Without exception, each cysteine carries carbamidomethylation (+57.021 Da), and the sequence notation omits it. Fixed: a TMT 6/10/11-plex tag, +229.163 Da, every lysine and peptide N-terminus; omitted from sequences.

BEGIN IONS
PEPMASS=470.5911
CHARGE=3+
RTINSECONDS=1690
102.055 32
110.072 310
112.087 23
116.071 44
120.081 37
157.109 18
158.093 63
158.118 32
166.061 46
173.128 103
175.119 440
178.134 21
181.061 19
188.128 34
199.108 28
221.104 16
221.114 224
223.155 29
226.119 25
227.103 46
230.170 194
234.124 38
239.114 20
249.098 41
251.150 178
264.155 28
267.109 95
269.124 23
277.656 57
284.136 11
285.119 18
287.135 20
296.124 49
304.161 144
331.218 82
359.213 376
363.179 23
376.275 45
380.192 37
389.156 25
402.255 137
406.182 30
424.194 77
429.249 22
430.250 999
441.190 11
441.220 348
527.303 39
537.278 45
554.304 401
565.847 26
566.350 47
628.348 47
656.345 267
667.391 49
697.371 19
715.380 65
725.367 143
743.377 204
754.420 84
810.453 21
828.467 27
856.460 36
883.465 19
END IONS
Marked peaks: 102.055 imm(E); 110.072 imm(H); 112.087 imm(R-NH3); 157.109 y(1)-H2O; 158.093 y(1)-NH3; 175.119 y(1); 199.108 internal PE-CO; 221.114 y(3)²⁺; 223.155 internal LH-CO; 227.103 internal PE; 230.170 whole tag; 239.114 internal HE-CO; 249.098 internal HE-H2O; 251.150 internal LH; 267.109 internal HE; 277.656 y(4)²⁺; 287.135 y(2)-NH3; 304.161 y(2); 331.218 a(1); 359.213 b(1); 380.192 internal LHE; 402.255 a(2); 424.194 y(3)-NH3; 430.250 b(2); 441.220 y(3); 527.303 b(3); 537.278 y(4)-NH3; 554.304 y(4); 628.348 a(4); 656.345 b(4); 667.391 y(5); 715.380 a(5); 725.367 b(5)-H2O; 743.377 b(5); 754.420 y(6); 828.467 a(6); 856.460 b(6); 883.465 y(7)
Interpretation: EAPESILHER 99%
PTMs: only the fixed ones
Molecular formula: C58[13C]4H101N16[15N]O20
Precursor error: +0.1 ppm
Explained intensity: 87%
Bonds covered: 9 of 9
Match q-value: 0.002
Organism: Mus musculus
Measured neutral mass: 1408.751 Da
Termini: one end was not made by the enzyme

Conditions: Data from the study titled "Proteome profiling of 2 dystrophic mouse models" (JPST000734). The biological material was derived from Mus musculus. The sample: strain: C57BL/6 background; material: tibialis anterior muscle; health: mixed: healthy and Duchenne muscular dystrophy models; multiplexed genotypes: wild type, mdx, mdx52 (3 mice each); fraction: IEF fraction 63. The proteins were cleaved with trypsin. Which instrument and fragmentation? Q Exactive and HCD.